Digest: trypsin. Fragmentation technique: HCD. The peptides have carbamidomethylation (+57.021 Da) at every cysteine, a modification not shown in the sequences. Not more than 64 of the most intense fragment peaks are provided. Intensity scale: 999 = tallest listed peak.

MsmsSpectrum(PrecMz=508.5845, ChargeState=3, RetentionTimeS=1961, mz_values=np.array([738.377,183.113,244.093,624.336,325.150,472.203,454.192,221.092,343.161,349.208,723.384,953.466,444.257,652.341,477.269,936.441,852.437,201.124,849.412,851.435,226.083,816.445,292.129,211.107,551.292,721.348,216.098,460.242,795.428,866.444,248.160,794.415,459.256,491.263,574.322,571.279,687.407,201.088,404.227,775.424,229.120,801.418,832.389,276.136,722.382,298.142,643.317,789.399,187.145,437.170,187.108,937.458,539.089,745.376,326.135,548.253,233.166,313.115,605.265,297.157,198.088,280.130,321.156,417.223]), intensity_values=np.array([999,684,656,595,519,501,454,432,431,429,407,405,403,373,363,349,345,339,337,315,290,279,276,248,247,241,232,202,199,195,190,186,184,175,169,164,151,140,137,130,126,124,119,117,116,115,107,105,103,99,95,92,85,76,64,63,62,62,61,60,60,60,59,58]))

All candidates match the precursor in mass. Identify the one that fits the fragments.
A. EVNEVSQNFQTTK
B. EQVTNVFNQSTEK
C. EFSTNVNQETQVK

Candidate A: EVNEVSQNFQTTK.

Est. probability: 99%
Fragment ions: 187.108 -> int VS; 198.088 -> int SQ-H2O; 201.124 -> a2+; 211.107 -> b2-H2O+; 216.098 -> int SQ; 226.083 -> int NE-H2O; 229.120 -> b2+; 244.093 -> int NE; 248.160 -> y2+; 276.136 -> int FQ; 325.150 -> b3-H2O+; 326.135 -> b3-NH3+; 343.161 -> b3+; 349.208 -> y3+; 454.192 -> b4-H2O+; 459.256 -> y4-H2O+; 460.242 -> y4-NH3+; 472.203 -> b4+; 477.269 -> y4+; 571.279 -> b5+; 624.336 -> y5+; 721.348 -> y6-NH3+; 738.377 -> y6+; 849.412 -> y7-NH3+; 866.444 -> y7+; 936.441 -> y8-NH3+; 953.466 -> y8+